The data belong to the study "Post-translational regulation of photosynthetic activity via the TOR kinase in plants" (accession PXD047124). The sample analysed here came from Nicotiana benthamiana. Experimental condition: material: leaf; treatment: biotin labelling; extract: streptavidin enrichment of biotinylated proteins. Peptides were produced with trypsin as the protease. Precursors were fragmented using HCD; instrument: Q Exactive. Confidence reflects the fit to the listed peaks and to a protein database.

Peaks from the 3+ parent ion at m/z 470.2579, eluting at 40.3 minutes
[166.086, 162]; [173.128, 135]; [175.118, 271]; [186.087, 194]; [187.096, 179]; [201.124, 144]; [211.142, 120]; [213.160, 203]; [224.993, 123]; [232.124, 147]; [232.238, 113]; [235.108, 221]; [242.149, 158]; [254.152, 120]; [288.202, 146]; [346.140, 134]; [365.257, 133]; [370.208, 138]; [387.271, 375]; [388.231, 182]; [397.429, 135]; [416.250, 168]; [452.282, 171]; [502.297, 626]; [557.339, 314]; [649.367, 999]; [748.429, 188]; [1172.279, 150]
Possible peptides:
#1 GQIQAYVFDVIR | almost certain, 99%
Modifications: none
Error: +0.6 ppm
Intensity explained: 57%
Cleavages seen: 7 of 11
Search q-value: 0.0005
Precursor neutral mass: 1407.752 Da
Order not fixed by the main ion series: G1-Q2, I3-Y6
Interpreted peaks: [(175.118, "y1"), (288.202, "y2"), (387.271, "y3"), (502.297, "y4"), (649.367, "y5"), (748.429, "y6"), (186.087, "b2"), (213.160, "int VI"), (235.108, "int AY"), (242.149, "int QI"), (370.208, "int QIQ")]